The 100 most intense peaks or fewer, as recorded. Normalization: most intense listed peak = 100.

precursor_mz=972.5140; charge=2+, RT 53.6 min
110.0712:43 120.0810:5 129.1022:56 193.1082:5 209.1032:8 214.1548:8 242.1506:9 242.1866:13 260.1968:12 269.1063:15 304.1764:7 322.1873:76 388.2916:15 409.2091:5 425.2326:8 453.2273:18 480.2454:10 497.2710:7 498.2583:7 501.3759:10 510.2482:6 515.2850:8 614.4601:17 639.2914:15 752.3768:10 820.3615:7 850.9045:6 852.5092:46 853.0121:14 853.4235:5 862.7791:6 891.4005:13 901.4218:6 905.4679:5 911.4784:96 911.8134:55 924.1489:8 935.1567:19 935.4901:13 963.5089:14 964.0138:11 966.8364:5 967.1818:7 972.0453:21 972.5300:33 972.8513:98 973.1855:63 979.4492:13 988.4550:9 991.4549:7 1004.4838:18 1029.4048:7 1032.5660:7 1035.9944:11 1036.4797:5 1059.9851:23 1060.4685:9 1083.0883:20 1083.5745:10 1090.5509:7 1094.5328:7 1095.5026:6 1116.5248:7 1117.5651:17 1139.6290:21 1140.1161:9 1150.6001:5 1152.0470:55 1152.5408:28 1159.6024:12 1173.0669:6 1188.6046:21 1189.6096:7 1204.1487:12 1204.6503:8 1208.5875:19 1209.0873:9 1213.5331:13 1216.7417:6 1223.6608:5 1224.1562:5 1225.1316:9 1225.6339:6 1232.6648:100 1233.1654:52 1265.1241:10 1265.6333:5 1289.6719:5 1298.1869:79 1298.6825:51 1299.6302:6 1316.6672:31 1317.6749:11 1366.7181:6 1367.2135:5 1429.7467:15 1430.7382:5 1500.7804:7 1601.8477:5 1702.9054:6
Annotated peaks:
y6+: 820.3615
y7+: 891.4005
y8+: 1004.4838
y9+: 1117.5651
y10+: 1188.6046
y11+: 1316.6672
y12+: 1429.7467
y13+: 1500.7804
y14+: 1601.8477
y15+: 1702.9054
b2+: 242.1506
b5+: 515.2850
y11-NH3+: 1299.6302
b5-H2O+: 497.2710
b5-NH3+: 498.2583
a2+: 214.1548
parent-H2O++: 963.5089
parent-H2O++ iso1: 964.0138
y10+ iso1: 1189.6096
y11+ iso1: 1317.6749
y12+ iso1: 1430.7382
Match: QLTTAIQAIIARMEQQE
Est. probability: 98%
Competing matches: none found
Elemental formula: C82H142N24O28S | Matched intensity: 13% | Protein: protein-tyrosine-phosphatase (Amuc_1697, B2UM71) | Location: 135-151 | Order not fixed by the main ion series: Q1-L2, R12-E17
Looks chimeric with: IAHMGELTMNDMRSITSSIVDILKLK [z=3] - y2+ 260.1968, b3+ 322.1873, y3+ 388.2916, b4+ 453.2273, y4+ 501.3759, b5+ 510.2482, y5+ 614.4601, b6+ 639.2914, b7+ 752.3768, b8+ 853.4235, b11+ 1213.5331

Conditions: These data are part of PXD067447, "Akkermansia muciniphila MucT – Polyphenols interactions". The biological material was derived from Akkermansia muciniphila ATCC BAA-835. Experimental condition: strain: MucT (ATCC BAA-835); material: cells; medium: basal medium; treatment: vehicle control; time: 21 h. The digestion used trypsin. These are HCD spectra acquired on Orbitrap Exploris 480.